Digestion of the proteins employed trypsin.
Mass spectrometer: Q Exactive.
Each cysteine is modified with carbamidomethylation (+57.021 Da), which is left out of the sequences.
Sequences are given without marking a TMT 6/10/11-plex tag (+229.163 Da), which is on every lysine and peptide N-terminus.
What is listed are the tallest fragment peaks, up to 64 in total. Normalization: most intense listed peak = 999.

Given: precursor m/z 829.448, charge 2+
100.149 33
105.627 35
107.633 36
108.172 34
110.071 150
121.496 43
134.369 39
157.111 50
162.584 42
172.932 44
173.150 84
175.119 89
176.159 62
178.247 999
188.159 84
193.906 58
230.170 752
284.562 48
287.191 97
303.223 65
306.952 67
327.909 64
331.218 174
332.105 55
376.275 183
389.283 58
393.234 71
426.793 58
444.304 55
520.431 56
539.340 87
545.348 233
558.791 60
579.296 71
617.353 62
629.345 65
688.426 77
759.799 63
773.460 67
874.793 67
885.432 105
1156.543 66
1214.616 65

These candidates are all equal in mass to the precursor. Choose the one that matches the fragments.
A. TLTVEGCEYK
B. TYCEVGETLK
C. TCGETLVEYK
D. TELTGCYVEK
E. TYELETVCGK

Best fit: A
The number of matched b and y ions is 7 for A, 2 for B, 3 for C, 2 for D and 2 for E.

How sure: near certain, 99%
Ions assigned: y1 376.275 | y2 539.340 | y5 885.432 | b1 331.218 | b2 444.304 | b3 545.348 | b5 773.460 | a1 303.223 | tag ion 230.170